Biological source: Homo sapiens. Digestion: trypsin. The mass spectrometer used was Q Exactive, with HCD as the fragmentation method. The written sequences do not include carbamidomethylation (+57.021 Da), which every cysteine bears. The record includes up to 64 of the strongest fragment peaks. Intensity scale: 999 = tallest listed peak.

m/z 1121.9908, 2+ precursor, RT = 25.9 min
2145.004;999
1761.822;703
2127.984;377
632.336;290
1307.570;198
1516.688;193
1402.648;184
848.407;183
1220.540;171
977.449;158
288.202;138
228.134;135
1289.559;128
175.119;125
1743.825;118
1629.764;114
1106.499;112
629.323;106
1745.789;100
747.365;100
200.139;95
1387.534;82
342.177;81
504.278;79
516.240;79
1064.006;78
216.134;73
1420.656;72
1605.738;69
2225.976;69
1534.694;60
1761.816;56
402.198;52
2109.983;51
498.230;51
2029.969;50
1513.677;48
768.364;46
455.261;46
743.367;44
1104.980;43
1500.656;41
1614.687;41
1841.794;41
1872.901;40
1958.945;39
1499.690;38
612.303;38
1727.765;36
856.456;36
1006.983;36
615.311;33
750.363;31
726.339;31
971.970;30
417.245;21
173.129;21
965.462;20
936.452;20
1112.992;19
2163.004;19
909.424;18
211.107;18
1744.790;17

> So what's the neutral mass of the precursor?
With 1.00728 as the proton mass, (m/z − 1.00728) × 2 = 2241.967 Da.

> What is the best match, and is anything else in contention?
DASKNLNLS(ph)NEETDQSEIR (confidence 99%)

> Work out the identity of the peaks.
175.119 (y1), 200.139 (int(NL-CO)), 216.134 (int(SK)), 228.134 (int(NL)), 288.202 (y2), 342.177 (int(NLN)), 402.198 (b4), 417.245 (y3), 455.261 (int(NLNL)), 498.230 (b5-H2O), 504.278 (y4), 516.240 (b5), 612.303 (b6-NH3), 615.311 (y5-NH3), 629.323 (b6), 632.336 (y5), 726.339 (b7-NH3), 743.367 (b7), 747.365 (y6), 848.407 (y7), 856.456 (b8), 936.452 (y16-H3PO4^2), 977.449 (y8), 1106.499 (y9), 1112.992 (precursor-H2O^2), 1220.540 (y10), 1289.559 (y11-H3PO4), 1387.534 (y11), 1402.648 (y12-H3PO4), 1513.677 (b14-H3PO4), 1516.688 (y13-H3PO4), 1629.764 (y14-H3PO4), 1727.765 (y14), 1743.825 (y15-H3PO4), 1841.794 (y15), 1958.945 (y17-H3PO4), 2029.969 (y18-H3PO4)

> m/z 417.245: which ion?
The identity of the m/z 417.245 peak is y3: the last 3 residues (EIR), charge 1+.

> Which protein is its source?
Partner and localizer of BRCA2 (PALB2, Q86YC2), residues 446 to 464.

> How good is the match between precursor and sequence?
The m/z calculates to 1121.9948, so the error is -3.6 ppm.

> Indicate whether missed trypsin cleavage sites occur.
n = 1; after K4.